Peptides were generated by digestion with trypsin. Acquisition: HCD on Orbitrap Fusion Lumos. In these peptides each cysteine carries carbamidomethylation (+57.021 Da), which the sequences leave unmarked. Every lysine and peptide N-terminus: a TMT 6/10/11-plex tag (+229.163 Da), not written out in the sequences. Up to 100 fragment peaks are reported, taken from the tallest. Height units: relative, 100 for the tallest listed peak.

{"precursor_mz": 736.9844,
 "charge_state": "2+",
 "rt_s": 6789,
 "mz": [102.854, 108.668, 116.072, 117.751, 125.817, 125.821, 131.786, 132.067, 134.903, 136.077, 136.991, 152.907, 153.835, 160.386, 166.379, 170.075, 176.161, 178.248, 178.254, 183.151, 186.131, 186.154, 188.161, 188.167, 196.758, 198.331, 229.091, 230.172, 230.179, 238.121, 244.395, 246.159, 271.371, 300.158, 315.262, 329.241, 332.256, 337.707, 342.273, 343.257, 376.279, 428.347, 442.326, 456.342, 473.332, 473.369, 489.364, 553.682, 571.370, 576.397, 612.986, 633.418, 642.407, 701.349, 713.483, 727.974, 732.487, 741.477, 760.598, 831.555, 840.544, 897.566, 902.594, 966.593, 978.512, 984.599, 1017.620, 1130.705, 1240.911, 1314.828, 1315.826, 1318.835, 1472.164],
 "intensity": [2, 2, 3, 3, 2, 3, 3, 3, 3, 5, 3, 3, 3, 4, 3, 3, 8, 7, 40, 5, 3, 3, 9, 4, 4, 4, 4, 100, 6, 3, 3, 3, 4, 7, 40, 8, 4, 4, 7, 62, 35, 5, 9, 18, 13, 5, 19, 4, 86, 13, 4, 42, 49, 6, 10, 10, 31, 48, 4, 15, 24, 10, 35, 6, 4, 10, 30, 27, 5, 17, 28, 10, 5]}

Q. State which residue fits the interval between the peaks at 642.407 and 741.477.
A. The observed gap, 99.070, agrees with the residue mass of valine (V), 99.068.

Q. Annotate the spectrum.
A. 230.172 = intact tag, 571.370 = b3, 343.257 = b1, 642.407 = b4, 741.477 = b5, 633.418 = y4, 315.262 = a1, 376.279 = y1, 902.594 = y7, 732.487 = y5, 1017.620 = y8, 1130.705 = y9, 840.544 = b6, 489.364 = y2, 456.342 = b2, 831.555 = y6, 576.397 = y3, 984.599 = b8, 897.566 = b7, 713.483 = a5, 727.974 = precursor-H2O^2, 300.158 = internal-IDA, 966.593 = b8-H2O, 428.347 = a2

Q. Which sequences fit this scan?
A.
1) IIDAVVGSLK, probability 99%

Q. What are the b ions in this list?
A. b1, b2, b3, b4, b5, b6, b7 and b8.

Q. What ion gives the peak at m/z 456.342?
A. m/z 456.342 is due to b2, that is, the first 2 residues (II), charge 1+.